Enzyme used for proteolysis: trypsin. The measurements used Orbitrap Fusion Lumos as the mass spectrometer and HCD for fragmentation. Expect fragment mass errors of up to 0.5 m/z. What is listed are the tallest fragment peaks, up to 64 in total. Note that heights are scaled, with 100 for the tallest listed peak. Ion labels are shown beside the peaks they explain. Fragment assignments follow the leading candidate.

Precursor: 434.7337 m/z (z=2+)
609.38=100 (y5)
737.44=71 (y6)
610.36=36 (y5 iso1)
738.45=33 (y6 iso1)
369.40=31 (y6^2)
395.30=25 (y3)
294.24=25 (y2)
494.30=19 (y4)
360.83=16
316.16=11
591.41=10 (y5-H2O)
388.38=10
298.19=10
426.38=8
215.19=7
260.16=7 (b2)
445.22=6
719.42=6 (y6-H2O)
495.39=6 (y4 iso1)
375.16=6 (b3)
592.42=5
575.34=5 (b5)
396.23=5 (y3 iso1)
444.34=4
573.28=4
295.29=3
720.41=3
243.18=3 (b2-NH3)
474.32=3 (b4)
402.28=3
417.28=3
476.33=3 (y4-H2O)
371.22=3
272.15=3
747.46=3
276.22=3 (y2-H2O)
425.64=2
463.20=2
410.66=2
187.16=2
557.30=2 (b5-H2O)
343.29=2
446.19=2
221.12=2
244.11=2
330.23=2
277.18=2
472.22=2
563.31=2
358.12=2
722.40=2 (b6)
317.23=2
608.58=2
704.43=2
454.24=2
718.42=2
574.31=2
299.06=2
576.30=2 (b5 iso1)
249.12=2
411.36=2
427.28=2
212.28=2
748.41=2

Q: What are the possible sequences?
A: MKDVTFK
Estimated probability: 99%

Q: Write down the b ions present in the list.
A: b2, b3, b4, b5 and b6.